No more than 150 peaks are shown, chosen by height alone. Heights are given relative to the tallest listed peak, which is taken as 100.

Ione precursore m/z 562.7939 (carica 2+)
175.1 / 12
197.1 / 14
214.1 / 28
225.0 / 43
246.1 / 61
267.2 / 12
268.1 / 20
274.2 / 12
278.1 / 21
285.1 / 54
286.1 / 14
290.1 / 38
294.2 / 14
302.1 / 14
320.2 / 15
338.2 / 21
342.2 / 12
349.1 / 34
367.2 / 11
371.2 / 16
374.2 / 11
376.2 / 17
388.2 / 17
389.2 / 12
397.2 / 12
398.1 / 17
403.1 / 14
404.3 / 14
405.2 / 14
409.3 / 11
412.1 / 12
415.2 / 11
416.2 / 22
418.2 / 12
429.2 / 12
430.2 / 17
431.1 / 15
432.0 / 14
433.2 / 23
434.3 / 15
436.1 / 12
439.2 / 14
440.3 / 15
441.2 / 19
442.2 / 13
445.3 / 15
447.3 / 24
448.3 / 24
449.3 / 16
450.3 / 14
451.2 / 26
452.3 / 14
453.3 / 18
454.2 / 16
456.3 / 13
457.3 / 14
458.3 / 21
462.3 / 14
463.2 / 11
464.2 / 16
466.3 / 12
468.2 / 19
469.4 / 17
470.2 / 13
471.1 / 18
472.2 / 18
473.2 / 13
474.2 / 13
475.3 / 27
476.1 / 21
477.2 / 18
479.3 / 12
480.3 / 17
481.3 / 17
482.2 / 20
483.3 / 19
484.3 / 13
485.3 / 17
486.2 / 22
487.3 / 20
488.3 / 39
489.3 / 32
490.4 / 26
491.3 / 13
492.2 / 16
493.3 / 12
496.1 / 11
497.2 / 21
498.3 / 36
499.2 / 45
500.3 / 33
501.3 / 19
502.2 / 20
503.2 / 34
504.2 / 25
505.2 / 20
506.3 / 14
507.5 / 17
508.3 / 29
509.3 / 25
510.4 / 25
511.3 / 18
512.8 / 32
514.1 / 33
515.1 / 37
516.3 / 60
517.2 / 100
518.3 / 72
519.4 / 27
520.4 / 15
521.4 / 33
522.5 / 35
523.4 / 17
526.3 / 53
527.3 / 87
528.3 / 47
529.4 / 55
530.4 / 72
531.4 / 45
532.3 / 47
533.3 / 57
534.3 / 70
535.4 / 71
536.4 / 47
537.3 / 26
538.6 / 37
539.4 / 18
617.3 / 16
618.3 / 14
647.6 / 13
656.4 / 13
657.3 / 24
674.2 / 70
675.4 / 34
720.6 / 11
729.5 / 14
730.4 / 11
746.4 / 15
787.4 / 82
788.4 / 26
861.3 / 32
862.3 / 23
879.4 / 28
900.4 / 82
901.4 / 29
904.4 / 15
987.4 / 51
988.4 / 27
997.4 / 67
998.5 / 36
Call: HSLLQGNEAR
Chance of being right: 0.99
Modified residues: none
Formula: C46H77N17O16
Mass error: -0.2 ppm
Explained intensity: 17%
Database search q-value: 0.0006
Source protein: TOG domain-containing protein (TCDM_06677, V5BG77)
Organism: Trypanosoma cruzi
Order not fixed by the main ion series: Q5-E8
Fragment annotation: 175.1 [y1]; 246.1 [y2]; 674.2 [y6]; 787.4 [y7]; 900.4 [y8]; 987.4 [y9]; 225.0 [b2]; 338.2 [b3]; 451.2 [b4]; 879.4 [b8]; 320.2 [b3-H2O]; 433.2 [b4-H2O]; 197.1 [a2]; 675.4 [y6+i]; 788.4 [y7+i]; 901.4 [y8+i]; 988.4 [y9+i]

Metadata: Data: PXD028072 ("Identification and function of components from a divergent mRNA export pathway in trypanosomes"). The sample originates from Trypanosoma cruzi Dm28c. The study looks for protein interactors of the mRNA export factors TcSub2 and TceIF4AIII in Trypanosoma cruzi, to find new parts of the trypanosome mRNA maturation and export machinery. Each bait purification is paired with a wild-type control purification. Conditions of this sample: strain: Dm28c; genotype: wild type. Peptides were generated by digestion with trypsin. The measurements were made on LTQ Orbitrap XL ETD. Fragment m/z values are accurate only to about 0.5.